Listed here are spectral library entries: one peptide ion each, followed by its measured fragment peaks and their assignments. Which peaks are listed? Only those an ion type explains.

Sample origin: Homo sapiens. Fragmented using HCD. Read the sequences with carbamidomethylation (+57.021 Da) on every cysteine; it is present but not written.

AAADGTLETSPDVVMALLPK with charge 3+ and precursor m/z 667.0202
115.087 21 a2
129.102 34 y1-H2O
143.081 20 b2
147.113 7 y1
226.154 17 y2-H2O
244.166 100 y2
258.109 17 int AAD
312.155 18 int PDV
316.169 9 int MAL
357.250 24 y3
415.235 7 int VMAL
429.254 7 int MALL
470.334 7 y4
541.369 28 y5
541.819 29 y10++
582.288 8 b7-H2O
672.411 72 y6
711.333 8 b8-H2O
771.477 47 y7
870.548 10 y8
985.574 20 y9
1082.635 33 y10
1129.498 10 b12
Assignment confidence: 0.98

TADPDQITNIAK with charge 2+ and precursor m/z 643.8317
129.102 14 y1-H2O
130.086 6 y1-NH3
145.097 71 a2
147.113 15 y1
173.092 70 b2
185.092 15 int DP-CO
200.138 2 y2-H2O
213.086 23 int DP
216.097 5 int TN
218.150 22 y2
244.093 4 int DQ
270.109 8 b3-H2O
288.118 55 b3
328.112 11 int DPD
329.182 5 int ITN
331.234 7 y3
341.144 25 int PDQ
445.276 16 y4
454.230 11 int PDQI
456.171 12 int DPDQ
491.269 5 y9-H2O++
491.764 11 y9-NH3++
500.276 85 y9++
546.323 53 y5
548.784 5 y10-H2O++
549.279 6 y10-NH3++
555.274 5 int PDQIT
557.789 21 y10++
659.407 35 y6
669.322 10 int PDQITN
741.345 4 b7
770.444 11 y7-NH3
787.464 30 y7
902.491 40 y8
999.544 100 y9
1114.570 33 y10
Assignment confidence: 0.99

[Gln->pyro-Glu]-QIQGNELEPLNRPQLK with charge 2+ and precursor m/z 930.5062
129.103 2 y1-H2O
130.086 2 y1-NH3
147.113 7 y1
244.094 7 int NE
260.197 3 y2
283.104 2 int GNE-H2O
300.131 10 int QGN
301.114 3 int GNE
353.183 23 b3
410.204 7 b4
414.200 2 int GNEL
429.171 2 int QGNE
467.298 2 y4-H2O
483.299 3 y8++
485.309 16 y4
524.245 14 b5
538.816 2 y9-H2O++
636.265 3 b6-NH3
641.407 8 y5
653.291 80 b6
706.402 2 int PLNRPQ
725.901 3 y12++
749.351 3 b7-NH3
754.416 8 y13++
754.921 12 y13++ iso1
755.447 11 y6
766.372 12 b7
809.941 4 y14-NH3++
818.440 3 y14++
878.397 3 b8-NH3
921.992 24 prec-NH3++
948.570 10 y8-NH3
965.591 100 y8
1094.636 28 y9
1207.702 14 y10
1208.713 15 y10 iso1
1336.764 8 y11
1375.695 8 b12
1600.787 3 b14
1713.884 3 b15
Assignment confidence: 0.99

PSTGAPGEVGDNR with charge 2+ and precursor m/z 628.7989
157.098 9 a2
167.083 5 b2-H2O
175.121 7 y1
185.094 10 b2
268.131 9 b3-H2O
289.164 24 y2
317.150 3 int STGA
343.163 6 b4
386.207 15 a5
396.191 10 b5-H2O
414.202 18 b5
422.205 16 y8++
461.214 5 y4
560.283 7 y5
843.402 100 y8
971.466 15 y10
1159.546 12 y12
Assignment confidence: 0.99

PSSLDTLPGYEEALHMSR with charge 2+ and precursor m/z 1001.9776
167.082 1 b2-H2O
185.092 3 b2
254.113 6 b3-H2O
262.151 2 y2
272.122 6 b3
330.164 2 int LDT
357.213 3 a4
367.198 5 b4-H2O
385.208 3 b4
393.192 4 y3
482.226 6 b5-H2O
500.235 26 b5
530.248 7 y4
583.272 12 b6-H2O
601.285 7 b6
643.334 2 y5
645.303 5 y11++
686.371 10 a7
696.354 13 b7-H2O
714.366 15 b7
843.411 4 y7
972.461 4 y8
992.976 2 prec-H2O++
993.465 3 prec-NH3++
1135.528 4 y9
1192.538 5 y10
1272.580 2 y11-NH3
1289.593 100 b12
1402.685 8 y12
1503.726 6 y13
1618.751 4 y14
Assignment confidence: 0.99

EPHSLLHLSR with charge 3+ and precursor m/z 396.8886
110.072 88 imm H
158.092 3 y1-NH3
173.129 11 int SL-CO
175.119 16 y1
199.108 3 a2
201.123 8 int SL
209.092 15 b2-H2O
223.156 4 int LH-CO
225.098 12 int HS
235.119 4 int PH
245.125 4 y2-NH3
251.150 8 int LH
256.651 44 y4++
262.151 33 y2
313.193 12 y5++
320.172 3 int HSL-H2O
321.523 38 y8+++
338.182 6 int HSL
346.151 14 b3-H2O
353.874 12 y9+++
357.227 5 y3-H2O
358.205 3 y3-NH3
369.735 4 y6++
375.235 100 y3
390.884 74 prec-H2O+++
398.709 9 b7-H2O++
413.251 26 y7++
433.183 16 b4-H2O
451.266 13 int HSLL
472.775 16 y8-H2O++
481.780 24 y8++
495.268 3 y4-NH3
512.294 52 y4
546.267 38 b5-H2O
625.378 18 y5
659.351 23 b6-H2O
738.461 10 y6
796.405 2 b7-H2O
825.494 15 y7
Assignment confidence: 0.99